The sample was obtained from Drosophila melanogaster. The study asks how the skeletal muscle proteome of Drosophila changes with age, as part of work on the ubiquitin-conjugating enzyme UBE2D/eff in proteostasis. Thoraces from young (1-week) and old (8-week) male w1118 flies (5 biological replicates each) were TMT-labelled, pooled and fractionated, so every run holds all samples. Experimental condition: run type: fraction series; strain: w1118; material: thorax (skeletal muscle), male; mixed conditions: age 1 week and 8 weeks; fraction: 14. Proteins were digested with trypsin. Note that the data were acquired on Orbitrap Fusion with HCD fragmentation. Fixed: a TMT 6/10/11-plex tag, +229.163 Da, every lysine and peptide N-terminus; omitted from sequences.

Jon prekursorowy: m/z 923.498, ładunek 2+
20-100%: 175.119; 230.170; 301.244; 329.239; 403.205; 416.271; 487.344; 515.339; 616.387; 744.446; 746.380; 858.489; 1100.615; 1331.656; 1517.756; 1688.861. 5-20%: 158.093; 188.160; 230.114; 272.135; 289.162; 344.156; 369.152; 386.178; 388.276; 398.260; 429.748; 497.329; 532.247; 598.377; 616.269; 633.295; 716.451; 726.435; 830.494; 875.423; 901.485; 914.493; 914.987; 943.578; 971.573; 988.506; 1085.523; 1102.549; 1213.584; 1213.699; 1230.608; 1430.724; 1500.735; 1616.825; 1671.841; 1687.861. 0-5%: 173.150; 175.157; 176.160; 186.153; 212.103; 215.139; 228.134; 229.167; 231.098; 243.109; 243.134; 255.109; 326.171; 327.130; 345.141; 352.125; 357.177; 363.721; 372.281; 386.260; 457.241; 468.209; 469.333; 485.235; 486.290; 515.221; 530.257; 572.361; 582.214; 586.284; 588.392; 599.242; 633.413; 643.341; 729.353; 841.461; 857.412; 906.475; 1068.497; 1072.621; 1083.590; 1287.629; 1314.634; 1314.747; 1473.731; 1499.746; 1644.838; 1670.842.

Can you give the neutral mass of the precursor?
The neutral mass is 1844.981 Da, from (m/z − 1.00728) × 2.

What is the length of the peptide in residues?
Length: 14 residues.

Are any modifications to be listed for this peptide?
No reportable modification.

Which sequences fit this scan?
{"VSVTQNIEITENNR": "99%"}

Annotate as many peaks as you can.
[(158.093, "y1-17"), (175.119, "y1"), (212.103, "internal TQ-18"), (215.139, "internal IT"), (228.134, "internal NI"), (230.114, "internal TQ"), (230.170, "intact tag"), (231.098, "internal TE"), (243.109, "internal QN"), (243.134, "internal IE"), (272.135, "y2-17"), (289.162, "y2"), (301.244, "a1"), (327.130, "internal TEN-18"), (329.239, "b1"), (344.156, "internal TQN"), (345.141, "internal TEN"), (357.177, "internal NIE"), (386.178, "y3-17"), (388.276, "a2"), (398.260, "b2-18"), (403.205, "y3"), (416.271, "b2"), (457.241, "internal TQNI"), (485.235, "internal QNIE"), (487.344, "a3"), (497.329, "b3-18"), (515.221, "y4-17"), (515.339, "b3"), (532.247, "y4"), (588.392, "a4"), (598.377, "b4-18"), (616.269, "y5-17"), (616.387, "b4"), (633.295, "y5"), (716.451, "a5"), (726.435, "b5-18"), (729.353, "y6-17"), (744.446, "b5"), (746.380, "y6"), (830.494, "a6"), (841.461, "b6-17"), (857.412, "y7-18"), (858.489, "b6"), (875.423, "y7"), (914.493, "prec-18^2+"), (914.987, "prec-17^2+"), (943.578, "a7"), (971.573, "b7"), (988.506, "y8"), (1072.621, "a8"), (1083.590, "b8-17"), (1085.523, "y9-17"), (1100.615, "b8"), (1102.549, "y9"), (1213.584, "y10-17"), (1213.699, "b9"), (1230.608, "y10"), (1314.634, "y11-17"), (1314.747, "b10"), (1331.656, "y11"), (1430.724, "y12"), (1499.746, "y13-18"), (1500.735, "y13-17"), (1517.756, "y13")]